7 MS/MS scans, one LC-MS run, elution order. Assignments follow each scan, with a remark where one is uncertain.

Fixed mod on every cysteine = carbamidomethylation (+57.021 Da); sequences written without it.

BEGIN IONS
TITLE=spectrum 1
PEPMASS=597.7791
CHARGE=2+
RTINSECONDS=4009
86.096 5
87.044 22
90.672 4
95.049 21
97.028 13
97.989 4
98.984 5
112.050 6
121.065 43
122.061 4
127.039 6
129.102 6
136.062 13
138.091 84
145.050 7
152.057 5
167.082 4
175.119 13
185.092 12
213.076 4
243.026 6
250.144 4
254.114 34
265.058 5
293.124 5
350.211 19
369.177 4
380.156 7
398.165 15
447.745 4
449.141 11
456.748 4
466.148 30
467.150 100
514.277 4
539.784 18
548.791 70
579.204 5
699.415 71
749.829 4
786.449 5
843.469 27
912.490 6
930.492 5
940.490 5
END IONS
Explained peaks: y1 175.119; y7 699.415; y7++ 350.211; y8 786.449; y9 843.469; y10 930.492; y11++ 514.277; b2 265.058; y10-H2O 912.490; y10-H2O++ 456.748; b2-H3PO4 167.082; b3-H3PO4 254.114; b5-H3PO4 398.165; precursor-H3PO4++ 548.791; imm(L/I) 86.096
Best hit: S(ph)PSGSPGGTIVR (95%); SPS(ph)GSPGGTIVR (5%)
The doubt is over which residue is modified.

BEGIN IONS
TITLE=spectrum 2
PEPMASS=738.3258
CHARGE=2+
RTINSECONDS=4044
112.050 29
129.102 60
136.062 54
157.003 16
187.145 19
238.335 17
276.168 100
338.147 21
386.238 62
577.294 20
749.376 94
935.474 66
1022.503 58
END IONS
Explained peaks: y2 276.168; y5 577.294; y7 749.376; y9 935.474; y10 1022.503
Best hit: QSS(ph)ASSVTASVDTR (45%); QS(ph)SASSVTASVDTR (40%)
The doubt is over which residue is modified.

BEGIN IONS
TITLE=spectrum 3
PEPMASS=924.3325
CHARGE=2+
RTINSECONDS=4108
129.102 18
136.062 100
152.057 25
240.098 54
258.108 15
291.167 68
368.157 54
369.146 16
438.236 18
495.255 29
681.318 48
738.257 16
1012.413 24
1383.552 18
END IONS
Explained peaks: y3 291.167; y4 438.236; y5 495.255; y7 681.318; y10 1012.413; b2 240.098; b3 368.157; y1-H2O 129.102; b7-H3PO4 738.257; internal-QE 258.108
Best hit: (pyro)-QQQES(ph)GDESDGEGFGSK (80%); (pyro)-QQQESGDES(ph)DGEGFGSK (5%)
The doubt is over which residue is modified.

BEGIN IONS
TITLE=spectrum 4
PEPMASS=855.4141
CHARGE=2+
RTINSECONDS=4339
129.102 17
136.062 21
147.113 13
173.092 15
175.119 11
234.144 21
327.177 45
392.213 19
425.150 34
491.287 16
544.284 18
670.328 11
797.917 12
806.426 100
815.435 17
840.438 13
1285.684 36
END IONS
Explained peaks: y1 147.113; y2 234.144; y4 392.213; y5 491.287; y12 1285.684; b3 425.150; y1-H2O 129.102; b3-H3PO4 327.177; precursor-H3PO4++ 806.426
Best hit: SRT(ph)PVNQLQDVSASK (80%); S(ph)RTPVNQLQDVSASK (10%)
The doubt is over which residue is modified.

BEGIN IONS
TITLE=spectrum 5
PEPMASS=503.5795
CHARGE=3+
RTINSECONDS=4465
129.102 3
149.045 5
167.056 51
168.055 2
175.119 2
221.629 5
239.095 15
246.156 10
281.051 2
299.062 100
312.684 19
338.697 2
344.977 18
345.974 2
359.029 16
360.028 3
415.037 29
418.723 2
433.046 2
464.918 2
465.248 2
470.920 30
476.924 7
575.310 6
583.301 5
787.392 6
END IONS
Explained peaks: y1 175.119; y2 246.156; y5 575.310; y7 787.392; b3++ 221.629; b5-H3PO4++ 312.684; b7-H3PO4++ 418.723; b10-H3PO4++ 583.301; precursor-H3PO4+++ 470.920
Best hit: RRELS(ph)PDSLEAR (90%)

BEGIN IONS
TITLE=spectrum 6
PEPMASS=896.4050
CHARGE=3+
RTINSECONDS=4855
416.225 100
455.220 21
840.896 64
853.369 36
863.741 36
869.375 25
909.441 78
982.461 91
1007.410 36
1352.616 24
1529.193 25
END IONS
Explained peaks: y4 416.225; y9 1007.410; y16++ 853.369; b10 869.375; b11 982.461; b15 1352.616; b18++ 840.896; y9-H3PO4 909.441; y9-H3PO4++ 455.220; precursor-H3PO4+++ 863.741
Best hit: SSGGGDGTIHIPSADAKEPTPES(ph)PGSR (50%); SSGGGDGTIHIPSADAKEPT(ph)PESPGSR (5%)
The doubt is over which residue is modified.

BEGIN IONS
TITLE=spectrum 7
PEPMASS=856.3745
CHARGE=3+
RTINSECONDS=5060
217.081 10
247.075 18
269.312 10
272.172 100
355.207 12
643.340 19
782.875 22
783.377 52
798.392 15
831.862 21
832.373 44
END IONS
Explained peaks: y2 272.172; y14++ 831.862; b2 247.075; y3-H3PO4 355.207; y14-H3PO4++ 782.875; internal-DT 217.081
Best hit: MDTSEVELPNDNVNEQGNKT(ph)PR (60%)

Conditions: Taxon: Caenorhabditis elegans. Experimental condition: material: whole animals, neuronal proteins labelled by TurboID; genotype: pkc-1(nj3) loss of function; pan-neuronal TurboID; time: young adult; extract: streptavidin-enriched proteins, phosphopeptides. The enzyme used for digestion was trypsin. Data were collected with HCD fragmentation on Q Exactive HF.